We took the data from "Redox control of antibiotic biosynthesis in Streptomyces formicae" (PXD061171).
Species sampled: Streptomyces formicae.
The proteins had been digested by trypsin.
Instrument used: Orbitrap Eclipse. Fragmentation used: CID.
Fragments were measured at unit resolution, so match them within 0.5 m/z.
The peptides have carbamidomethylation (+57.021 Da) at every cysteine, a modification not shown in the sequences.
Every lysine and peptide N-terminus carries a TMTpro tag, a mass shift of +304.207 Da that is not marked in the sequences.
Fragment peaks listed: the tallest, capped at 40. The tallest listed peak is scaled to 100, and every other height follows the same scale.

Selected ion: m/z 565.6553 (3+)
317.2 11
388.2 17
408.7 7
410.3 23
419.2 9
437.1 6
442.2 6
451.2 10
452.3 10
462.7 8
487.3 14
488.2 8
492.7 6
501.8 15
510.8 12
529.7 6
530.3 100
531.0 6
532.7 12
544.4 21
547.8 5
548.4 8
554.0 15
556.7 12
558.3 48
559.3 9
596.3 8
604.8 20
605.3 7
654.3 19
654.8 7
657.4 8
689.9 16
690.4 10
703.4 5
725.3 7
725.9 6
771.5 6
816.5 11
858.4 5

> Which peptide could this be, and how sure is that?
FLGGSASNVAVAAAR (prob. 99%)

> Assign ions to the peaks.
y3 +AAR at 317.2, y4 +A at 388.2, y5 +V at 487.3, y6 +A at 558.3, y7 +V at 657.4, y8 +N at 771.5, y9 +S at 858.4, b1 +F at 452.3, b7(2+) at 462.7, b10(2+) +NVA at 604.8, b11(2+) +V at 654.3, b12(2+) +A at 689.9, b13(2+) +A at 725.3, y13-H2O(2+) at 556.7, b8-H2O(2+) at 510.8, y6 M+1 at 559.3

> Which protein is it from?
5-dehydro-2-deoxygluconokinase (iolC, A0ABY3WXH0), residues 48 to 62; the same sequence is also encoded elsewhere (other genes: 1).

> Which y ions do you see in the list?
y3, y4, y5, y6, y7, y8 and y9.

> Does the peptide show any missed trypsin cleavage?
None present.